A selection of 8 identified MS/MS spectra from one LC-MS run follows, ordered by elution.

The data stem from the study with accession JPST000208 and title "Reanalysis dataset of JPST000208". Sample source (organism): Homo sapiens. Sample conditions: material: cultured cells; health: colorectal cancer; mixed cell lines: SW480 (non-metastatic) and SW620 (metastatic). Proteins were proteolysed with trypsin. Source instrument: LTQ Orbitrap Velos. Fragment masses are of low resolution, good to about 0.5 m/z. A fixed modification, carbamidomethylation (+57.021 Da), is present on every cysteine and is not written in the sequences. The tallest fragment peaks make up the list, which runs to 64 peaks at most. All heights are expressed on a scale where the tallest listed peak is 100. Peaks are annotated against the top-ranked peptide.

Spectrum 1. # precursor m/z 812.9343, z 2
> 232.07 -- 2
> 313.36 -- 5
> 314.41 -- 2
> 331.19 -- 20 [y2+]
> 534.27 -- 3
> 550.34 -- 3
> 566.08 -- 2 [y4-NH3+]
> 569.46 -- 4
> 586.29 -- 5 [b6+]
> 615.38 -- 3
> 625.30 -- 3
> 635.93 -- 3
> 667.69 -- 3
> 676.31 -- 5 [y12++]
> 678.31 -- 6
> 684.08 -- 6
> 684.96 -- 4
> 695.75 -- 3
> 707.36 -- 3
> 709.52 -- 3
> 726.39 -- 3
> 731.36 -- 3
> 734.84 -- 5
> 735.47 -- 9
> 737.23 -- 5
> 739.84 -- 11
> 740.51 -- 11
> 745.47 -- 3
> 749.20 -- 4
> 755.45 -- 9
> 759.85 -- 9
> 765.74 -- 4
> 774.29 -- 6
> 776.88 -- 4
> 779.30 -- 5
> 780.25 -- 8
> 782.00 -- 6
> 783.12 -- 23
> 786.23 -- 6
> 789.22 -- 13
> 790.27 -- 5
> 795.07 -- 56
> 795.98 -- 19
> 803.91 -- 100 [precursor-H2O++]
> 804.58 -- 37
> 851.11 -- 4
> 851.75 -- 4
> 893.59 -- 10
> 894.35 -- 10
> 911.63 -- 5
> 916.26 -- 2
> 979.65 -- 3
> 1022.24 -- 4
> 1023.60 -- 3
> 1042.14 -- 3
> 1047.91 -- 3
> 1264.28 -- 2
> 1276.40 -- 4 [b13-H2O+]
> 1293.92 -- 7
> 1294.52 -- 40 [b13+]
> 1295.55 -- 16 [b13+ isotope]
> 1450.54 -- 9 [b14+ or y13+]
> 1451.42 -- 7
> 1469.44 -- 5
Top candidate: SSVAQIKPSSGHDRR
Certainty: 99%
Alternatives: none
Calculated monoisotopic mass: 1623.8441 Da; Matched intensity: 34%; Bond coverage: 3 of 14; Observed mass: 1623.854 Da

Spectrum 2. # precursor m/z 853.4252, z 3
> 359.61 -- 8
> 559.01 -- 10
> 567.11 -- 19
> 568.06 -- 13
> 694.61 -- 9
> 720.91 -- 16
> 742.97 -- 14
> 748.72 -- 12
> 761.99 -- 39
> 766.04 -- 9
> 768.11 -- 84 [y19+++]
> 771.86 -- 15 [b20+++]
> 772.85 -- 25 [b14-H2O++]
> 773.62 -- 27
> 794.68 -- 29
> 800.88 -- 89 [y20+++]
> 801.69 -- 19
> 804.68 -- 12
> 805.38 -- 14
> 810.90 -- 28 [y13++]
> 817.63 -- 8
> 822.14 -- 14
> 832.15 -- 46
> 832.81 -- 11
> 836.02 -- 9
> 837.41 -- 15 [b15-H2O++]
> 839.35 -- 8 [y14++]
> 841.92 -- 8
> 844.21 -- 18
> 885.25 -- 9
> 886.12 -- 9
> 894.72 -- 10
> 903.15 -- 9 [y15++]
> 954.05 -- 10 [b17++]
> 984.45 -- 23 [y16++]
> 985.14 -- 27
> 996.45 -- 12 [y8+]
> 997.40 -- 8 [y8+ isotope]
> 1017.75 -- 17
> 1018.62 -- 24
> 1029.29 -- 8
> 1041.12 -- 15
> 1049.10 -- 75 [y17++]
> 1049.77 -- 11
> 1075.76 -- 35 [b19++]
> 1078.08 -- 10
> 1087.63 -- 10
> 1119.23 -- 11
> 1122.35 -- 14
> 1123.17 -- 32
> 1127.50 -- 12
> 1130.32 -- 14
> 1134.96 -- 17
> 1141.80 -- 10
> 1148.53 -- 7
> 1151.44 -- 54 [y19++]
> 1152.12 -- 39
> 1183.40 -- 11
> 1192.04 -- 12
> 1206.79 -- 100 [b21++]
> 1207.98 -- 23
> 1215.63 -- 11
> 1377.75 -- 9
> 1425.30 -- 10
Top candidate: SAVGFEYQGKTEKHESQKDYVK
Certainty: 99%
Alternatives: none
Calculated monoisotopic mass: 2557.2449 Da; Matched intensity: 44%; Bond coverage: 12 of 21; Observed mass: 2557.254 Da

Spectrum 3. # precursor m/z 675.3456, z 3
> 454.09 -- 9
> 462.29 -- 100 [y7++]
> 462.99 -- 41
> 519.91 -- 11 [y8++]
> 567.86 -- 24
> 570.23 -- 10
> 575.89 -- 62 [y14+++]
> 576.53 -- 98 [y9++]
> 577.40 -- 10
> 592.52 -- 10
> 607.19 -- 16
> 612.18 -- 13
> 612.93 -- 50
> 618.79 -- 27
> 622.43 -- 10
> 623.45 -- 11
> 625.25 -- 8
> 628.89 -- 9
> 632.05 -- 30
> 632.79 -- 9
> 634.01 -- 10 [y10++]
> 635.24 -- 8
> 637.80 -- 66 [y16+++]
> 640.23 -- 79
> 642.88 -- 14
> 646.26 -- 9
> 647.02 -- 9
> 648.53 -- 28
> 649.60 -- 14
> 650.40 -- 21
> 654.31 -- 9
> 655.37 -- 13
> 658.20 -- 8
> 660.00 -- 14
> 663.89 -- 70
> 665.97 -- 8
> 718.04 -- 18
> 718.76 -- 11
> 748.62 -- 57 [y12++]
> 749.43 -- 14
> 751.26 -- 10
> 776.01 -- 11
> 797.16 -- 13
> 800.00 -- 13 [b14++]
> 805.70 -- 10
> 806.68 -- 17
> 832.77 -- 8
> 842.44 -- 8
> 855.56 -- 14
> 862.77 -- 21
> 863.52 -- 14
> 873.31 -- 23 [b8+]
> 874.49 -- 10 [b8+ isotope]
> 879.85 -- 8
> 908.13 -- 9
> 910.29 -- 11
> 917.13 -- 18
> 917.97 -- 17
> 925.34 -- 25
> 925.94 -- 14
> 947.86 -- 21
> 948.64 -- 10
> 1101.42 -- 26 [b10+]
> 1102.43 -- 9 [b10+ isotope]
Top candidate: LGENDKTDLDVIRENHR
Certainty: 99%
Alternatives: none
Calculated monoisotopic mass: 2023.0083 Da; Matched intensity: 35%; Bond coverage: 8 of 16; Observed mass: 2023.015 Da

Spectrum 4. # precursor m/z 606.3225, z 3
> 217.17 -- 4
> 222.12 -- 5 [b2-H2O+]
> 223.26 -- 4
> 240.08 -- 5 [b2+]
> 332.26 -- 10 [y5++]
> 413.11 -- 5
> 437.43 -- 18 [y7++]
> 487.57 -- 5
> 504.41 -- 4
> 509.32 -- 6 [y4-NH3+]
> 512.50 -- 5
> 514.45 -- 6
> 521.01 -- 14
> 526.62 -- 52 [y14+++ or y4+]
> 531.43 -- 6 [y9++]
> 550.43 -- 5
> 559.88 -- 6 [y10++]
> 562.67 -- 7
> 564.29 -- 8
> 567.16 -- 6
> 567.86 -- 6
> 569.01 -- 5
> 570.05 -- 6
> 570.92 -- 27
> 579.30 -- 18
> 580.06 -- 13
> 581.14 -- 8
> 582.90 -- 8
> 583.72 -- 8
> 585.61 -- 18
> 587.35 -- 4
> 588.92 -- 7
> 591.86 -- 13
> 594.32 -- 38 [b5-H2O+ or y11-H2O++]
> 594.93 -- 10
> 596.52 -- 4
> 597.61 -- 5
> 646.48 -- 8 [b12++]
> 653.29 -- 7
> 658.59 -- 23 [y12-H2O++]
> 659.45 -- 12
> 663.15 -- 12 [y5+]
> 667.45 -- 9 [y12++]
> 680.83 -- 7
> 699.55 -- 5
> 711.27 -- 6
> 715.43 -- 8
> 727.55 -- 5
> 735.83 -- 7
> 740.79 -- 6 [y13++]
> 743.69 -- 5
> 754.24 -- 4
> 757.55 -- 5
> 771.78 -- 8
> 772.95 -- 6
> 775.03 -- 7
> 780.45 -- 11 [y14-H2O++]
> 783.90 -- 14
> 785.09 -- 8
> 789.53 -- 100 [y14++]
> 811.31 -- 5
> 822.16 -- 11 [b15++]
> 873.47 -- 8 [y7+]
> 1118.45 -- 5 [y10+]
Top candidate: (pyro)-QKPFQSGSTPLHLTHR
Certainty: 99%
Alternatives: none
Calculated monoisotopic mass: 1815.9380 Da; Matched intensity: 49%; Bond coverage: 9 of 15; Observed mass: 1815.946 Da

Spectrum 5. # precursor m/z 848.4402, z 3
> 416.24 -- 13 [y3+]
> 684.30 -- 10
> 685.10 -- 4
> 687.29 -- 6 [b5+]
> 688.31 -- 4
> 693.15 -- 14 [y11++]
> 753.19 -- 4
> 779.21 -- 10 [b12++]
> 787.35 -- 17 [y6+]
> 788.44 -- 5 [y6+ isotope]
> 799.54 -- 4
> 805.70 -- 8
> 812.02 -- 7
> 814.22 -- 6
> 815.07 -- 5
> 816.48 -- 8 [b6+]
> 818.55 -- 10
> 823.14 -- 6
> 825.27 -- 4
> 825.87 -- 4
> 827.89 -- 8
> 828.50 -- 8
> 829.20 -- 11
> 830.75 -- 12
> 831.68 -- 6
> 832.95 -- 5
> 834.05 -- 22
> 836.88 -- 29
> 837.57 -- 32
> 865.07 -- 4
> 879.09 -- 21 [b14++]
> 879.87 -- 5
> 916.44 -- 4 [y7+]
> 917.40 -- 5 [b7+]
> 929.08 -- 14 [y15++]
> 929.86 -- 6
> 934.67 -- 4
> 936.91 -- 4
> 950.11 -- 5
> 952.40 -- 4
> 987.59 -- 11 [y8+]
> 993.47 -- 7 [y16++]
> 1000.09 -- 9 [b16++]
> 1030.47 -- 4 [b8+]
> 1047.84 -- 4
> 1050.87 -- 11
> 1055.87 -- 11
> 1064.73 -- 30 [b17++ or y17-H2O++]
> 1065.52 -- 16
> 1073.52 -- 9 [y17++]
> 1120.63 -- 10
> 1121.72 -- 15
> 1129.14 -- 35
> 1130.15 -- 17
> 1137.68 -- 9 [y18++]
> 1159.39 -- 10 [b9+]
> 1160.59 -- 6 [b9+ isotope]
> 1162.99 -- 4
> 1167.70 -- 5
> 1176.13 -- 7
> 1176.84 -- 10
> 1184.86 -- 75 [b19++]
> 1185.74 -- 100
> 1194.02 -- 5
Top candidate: LRQCEETIEQLRAENQELKR
Certainty: 99%
Alternatives: none
Calculated monoisotopic mass: 2542.2922 Da; Matched intensity: 37%; Bond coverage: 14 of 19; Observed mass: 2542.299 Da

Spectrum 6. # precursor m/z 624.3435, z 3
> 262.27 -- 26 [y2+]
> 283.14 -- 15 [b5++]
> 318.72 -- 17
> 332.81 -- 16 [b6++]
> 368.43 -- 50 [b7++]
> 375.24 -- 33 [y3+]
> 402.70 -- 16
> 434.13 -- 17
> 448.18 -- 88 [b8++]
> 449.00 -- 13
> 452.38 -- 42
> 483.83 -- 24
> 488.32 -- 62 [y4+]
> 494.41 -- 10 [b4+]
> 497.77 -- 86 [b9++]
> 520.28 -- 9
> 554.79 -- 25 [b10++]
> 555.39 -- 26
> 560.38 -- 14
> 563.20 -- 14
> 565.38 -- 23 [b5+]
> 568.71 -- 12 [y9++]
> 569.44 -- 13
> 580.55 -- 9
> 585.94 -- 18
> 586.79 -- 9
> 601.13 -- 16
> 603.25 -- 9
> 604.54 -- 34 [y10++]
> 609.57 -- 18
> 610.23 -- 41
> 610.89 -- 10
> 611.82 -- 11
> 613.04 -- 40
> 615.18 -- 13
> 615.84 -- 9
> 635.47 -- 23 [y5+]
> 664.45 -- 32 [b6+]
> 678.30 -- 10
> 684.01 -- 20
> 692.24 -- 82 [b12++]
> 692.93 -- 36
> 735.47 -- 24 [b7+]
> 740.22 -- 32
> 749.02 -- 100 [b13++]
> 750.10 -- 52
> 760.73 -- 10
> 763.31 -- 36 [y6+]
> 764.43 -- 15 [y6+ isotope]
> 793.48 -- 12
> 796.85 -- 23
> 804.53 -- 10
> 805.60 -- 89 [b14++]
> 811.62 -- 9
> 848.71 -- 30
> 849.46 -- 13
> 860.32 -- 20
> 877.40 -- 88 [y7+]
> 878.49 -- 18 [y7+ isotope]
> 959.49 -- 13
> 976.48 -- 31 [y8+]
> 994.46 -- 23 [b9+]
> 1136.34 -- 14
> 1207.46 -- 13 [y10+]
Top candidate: IRSHAVACVNQFIISR
Certainty: 99%
Alternatives: none
Calculated monoisotopic mass: 1869.9996 Da; Matched intensity: 60%; Bond coverage: 11 of 15; Observed mass: 1870.009 Da

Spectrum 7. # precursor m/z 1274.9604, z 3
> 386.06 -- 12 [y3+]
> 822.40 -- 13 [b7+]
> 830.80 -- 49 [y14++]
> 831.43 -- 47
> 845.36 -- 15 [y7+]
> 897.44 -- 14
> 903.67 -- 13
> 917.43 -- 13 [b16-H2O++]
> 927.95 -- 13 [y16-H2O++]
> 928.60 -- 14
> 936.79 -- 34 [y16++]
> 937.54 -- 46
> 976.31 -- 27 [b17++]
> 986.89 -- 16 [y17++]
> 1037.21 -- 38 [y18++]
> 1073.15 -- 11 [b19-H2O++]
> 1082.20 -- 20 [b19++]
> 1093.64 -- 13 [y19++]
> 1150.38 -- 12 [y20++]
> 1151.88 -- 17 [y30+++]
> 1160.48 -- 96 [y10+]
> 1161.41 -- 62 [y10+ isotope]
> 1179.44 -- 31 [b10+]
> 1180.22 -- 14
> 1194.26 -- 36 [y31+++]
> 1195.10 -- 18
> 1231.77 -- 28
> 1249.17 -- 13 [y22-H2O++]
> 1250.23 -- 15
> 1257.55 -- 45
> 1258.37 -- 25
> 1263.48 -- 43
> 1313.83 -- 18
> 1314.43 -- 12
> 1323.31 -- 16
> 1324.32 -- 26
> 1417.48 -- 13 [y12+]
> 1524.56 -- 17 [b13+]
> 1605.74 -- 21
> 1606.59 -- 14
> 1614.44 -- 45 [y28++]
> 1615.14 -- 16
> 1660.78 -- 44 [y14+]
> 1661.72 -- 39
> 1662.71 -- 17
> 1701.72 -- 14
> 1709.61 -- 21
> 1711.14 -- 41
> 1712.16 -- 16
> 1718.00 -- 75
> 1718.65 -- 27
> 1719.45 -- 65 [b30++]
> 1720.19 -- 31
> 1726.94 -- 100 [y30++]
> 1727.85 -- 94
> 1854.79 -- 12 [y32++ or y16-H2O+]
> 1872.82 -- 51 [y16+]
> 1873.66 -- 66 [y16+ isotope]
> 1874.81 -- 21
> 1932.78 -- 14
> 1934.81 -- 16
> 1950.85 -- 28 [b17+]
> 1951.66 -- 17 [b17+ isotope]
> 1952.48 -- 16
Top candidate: NQKPKPENQDESELLTVPDGWKEPAFSKEDNPR
Certainty: 99%
Alternatives: none
Calculated monoisotopic mass: 3821.8497 Da; Matched intensity: 53%; Bond coverage: 15 of 32; Observed mass: 3821.859 Da

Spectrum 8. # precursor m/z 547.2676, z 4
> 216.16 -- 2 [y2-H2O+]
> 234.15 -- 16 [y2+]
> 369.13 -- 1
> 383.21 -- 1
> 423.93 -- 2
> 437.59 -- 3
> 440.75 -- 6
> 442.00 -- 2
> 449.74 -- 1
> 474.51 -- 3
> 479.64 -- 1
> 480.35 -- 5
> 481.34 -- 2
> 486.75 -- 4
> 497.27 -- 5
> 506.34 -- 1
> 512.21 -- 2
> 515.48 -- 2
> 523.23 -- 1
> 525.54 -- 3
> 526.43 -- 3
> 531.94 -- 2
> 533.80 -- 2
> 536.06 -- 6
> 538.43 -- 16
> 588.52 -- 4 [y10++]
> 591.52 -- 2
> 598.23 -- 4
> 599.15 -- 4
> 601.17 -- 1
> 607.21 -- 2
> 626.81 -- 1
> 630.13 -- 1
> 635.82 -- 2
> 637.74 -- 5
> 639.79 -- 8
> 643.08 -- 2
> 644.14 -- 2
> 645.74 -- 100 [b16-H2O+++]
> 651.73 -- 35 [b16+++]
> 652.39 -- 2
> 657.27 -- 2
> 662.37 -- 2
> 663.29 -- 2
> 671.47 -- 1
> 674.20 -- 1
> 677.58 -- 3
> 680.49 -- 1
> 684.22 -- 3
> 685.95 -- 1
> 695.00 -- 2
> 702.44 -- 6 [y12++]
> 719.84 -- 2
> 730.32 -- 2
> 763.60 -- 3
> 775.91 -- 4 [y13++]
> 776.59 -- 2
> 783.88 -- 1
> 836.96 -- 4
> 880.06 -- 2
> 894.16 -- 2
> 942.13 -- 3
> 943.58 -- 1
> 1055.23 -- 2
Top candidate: EKQHLFDLSDKDSFFDSK
Certainty: 99%
Alternatives: none
Calculated monoisotopic mass: 2185.0328 Da; Matched intensity: 52%; Bond coverage: 4 of 17; Observed mass: 2185.041 Da